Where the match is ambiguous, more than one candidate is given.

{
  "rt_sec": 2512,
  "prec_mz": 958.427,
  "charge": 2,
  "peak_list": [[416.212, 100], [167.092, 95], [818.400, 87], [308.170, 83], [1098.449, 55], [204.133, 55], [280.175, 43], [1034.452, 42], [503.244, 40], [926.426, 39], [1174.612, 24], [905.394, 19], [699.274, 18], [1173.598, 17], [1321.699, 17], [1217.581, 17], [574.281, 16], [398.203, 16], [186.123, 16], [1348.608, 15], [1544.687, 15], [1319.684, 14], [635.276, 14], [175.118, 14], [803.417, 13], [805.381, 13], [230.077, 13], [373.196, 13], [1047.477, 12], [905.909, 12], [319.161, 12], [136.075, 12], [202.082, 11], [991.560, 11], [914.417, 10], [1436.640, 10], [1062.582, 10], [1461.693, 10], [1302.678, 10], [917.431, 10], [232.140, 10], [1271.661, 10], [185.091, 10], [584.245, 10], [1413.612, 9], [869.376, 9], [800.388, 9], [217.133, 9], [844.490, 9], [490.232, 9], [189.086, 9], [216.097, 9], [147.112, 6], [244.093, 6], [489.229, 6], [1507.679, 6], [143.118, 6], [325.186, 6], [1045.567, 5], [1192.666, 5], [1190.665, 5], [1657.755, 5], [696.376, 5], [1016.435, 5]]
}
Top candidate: H(cam)LM(ox)EDGLGGDPFASPDGK
Confidence: weak
Other candidates: (cam)-HLM(ox)EDGLGGDPFASPDGK (very weak)
Too few site-determining ions to place the modification firmly.
Precursor neutral mass: 1914.839 Da
Ions assigned (best match): y4 416.21, a1 167.09, y8 818.40, b2 308.17, b10 1098.45, y2 204.13, a2 280.18, b10-64 1034.45, y5 503.24, p-64^2+ 926.43, b5 699.27, y13 1217.58, y6 574.28, y4-18 398.20, y2-18 186.12, y16-64 1544.69, b5-64 635.28, b7-64 805.38, internal-GGD 230.08, y11 1047.48, y3 319.16, b14-64 1436.64, internal-SP 185.09, b4 584.25, b13 1413.61, b7 869.38, y8-18 800.39, y1 147.11, y17-64 1657.76

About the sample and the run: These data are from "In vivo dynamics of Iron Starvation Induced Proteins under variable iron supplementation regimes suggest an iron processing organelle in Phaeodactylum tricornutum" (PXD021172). This one is from Phaeodactylum tricornutum. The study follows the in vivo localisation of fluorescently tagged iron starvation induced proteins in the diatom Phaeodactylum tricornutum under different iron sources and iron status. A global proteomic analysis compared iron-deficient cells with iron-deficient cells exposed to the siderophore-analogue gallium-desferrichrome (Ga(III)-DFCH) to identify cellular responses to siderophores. Cells grown in Mf medium, then 3 days iron-deficient ± 1 µM Ga(III)-DFCH; sonication with digitonin, acetone precipitation, trypsin digestion, ZipTip desalting; nanoLC C18 50 cm, 2 h gradient, Q Exactive Plus, HCD Top20 DDA. The peptides result from digestion with trypsin. The instrument was Q Exactive Plus.